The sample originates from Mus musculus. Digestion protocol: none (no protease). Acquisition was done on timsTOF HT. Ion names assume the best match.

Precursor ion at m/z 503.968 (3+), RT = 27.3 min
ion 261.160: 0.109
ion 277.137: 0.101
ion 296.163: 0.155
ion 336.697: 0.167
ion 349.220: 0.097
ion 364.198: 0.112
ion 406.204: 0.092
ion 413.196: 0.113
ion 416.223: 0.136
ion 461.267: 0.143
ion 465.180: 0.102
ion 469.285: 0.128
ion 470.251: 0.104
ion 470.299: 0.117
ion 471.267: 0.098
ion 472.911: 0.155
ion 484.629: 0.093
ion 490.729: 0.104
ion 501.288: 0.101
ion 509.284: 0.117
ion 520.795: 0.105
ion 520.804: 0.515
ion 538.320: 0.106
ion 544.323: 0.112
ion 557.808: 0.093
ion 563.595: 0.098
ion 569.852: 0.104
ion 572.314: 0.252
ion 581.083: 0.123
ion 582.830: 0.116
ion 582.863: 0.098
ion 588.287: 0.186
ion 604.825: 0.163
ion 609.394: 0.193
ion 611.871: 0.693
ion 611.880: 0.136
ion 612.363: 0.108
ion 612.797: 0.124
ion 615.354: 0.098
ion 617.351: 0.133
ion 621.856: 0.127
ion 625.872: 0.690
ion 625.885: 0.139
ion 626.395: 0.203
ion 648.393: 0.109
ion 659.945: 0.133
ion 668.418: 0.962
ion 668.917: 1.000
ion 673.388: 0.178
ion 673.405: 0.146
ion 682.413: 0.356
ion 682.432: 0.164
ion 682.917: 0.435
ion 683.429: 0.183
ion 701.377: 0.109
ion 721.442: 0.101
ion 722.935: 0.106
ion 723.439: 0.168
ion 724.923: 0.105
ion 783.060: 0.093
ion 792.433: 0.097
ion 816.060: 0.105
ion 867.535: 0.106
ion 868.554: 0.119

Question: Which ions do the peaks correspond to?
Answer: 416.223 b4 | 470.299 y4 | 520.804 b11^2 | 572.314 b6 | 617.351 b13-NH3^2 | 625.872 b13^2 | 625.885 y12^2 | 626.395 y5 | 673.405 b14-H2O^2 | 682.413 b14^2 | 682.917 b14^2 isotope | 867.535 y8

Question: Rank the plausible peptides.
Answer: ATSRGVAGALRPLLQ (prob. 99%)

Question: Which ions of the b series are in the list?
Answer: b4, b6, b11, b13 and b14.